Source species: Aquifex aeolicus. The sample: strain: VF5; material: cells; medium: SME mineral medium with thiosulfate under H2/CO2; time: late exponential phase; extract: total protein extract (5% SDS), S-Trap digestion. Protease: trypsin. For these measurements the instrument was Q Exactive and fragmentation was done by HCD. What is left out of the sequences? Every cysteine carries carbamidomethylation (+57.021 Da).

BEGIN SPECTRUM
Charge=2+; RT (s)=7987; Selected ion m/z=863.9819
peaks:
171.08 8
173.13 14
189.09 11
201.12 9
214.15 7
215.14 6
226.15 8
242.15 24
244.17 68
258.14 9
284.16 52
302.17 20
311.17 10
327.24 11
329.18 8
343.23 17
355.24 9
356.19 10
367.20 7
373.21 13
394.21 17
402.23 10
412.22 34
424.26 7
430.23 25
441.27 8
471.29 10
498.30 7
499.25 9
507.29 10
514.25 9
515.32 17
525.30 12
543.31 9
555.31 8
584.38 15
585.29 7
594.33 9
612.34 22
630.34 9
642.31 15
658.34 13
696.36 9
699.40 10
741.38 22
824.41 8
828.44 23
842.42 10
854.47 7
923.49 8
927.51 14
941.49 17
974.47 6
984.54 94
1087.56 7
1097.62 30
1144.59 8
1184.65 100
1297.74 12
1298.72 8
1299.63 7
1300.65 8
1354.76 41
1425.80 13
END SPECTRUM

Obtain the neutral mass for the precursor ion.
That works out to 1725.949 Da: (m/z − 1.00728) × 2.

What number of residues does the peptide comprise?
Its length is 17 residues.

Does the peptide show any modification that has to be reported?
No, none to report.

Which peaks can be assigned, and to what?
{"y2 +PK": 244.17, "y3 +V": 343.23, "y4 +Q": 471.29, "y5 +L": 584.38, "y6 +D": 699.40, "y7 +E": 828.44, "y8 +V": 927.51, "y9 +G": 984.54, "y10 +I": 1097.62, "y11 +S": 1184.65, "y12 +I": 1297.74, "y13 +G": 1354.76, "y14 +A": 1425.80, "b2 +ST": 189.09, "b3 +L": 302.17, "b4 +A": 373.21, "b5 +G": 430.23, "b6 +I": 543.31, "b7 +S": 630.34, "y2-18": 226.15, "b2-18": 171.08, "b3-18": 284.16, "b5-18": 412.22, "b6-18": 525.30, "b7-18": 612.34, "a5": 402.23, "a6": 515.32, "int IS-28": 173.13, "int IS": 201.12, "int LQ-28": 214.15, "int TL": 215.14, "int LQ": 242.15, "int GIS": 258.14, "int AGIS": 329.18, "int LAGI": 355.24}

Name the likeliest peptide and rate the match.
STLAGISIGVEDLQVPK, 0.99

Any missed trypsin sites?
Zero missed sites.

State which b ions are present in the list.
b2, b3, b4, b5, b6 and b7.

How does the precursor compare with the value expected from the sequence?
The mass error is -1.2 ppm, as the calculated m/z is 863.9829.

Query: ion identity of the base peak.
The peak at m/z 1184.65 is y11: the last 11 residues (SIGVEDLQVPK), charge 1+.